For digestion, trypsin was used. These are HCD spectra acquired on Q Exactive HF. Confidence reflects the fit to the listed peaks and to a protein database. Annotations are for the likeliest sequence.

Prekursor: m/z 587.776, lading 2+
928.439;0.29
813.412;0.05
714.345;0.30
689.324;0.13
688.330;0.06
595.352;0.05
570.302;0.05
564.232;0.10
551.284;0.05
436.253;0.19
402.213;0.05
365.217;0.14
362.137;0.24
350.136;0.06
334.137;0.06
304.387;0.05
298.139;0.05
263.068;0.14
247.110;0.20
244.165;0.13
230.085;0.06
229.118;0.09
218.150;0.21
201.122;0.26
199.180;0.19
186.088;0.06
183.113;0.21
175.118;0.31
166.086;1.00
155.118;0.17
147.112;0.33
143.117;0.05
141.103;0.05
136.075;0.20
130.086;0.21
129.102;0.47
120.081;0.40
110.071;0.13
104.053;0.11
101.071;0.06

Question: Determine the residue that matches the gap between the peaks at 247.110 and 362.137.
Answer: The gap equals 115.027 and corresponds to aspartate (D), which has a residue mass of 115.027.

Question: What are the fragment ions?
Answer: 147.112: y1; 218.150: y2; 365.217: y3; 436.253: y4; 551.284: y5; 714.345: y6; 813.412: y7; 928.439: y8; 247.110: b2; 362.137: b3; 129.102: y1-H2O; 130.086: y1-NH3; 201.122: y2-NH3; 183.113: b2-CH4SO; 298.139: b3-CH4SO; 263.068: internal-M(ox)D; 334.137: internal-N(deam)AF; 350.136: internal-YN(deam)A; 104.053: imm(M); 120.081: imm(F); 136.075: imm(Y)

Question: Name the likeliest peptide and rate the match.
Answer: VM(ox)DVYN(deam)AFAK
How sure: 99%
Alternatives: -

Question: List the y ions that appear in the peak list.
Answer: y1, y2, y3, y4, y5, y6, y7 and y8.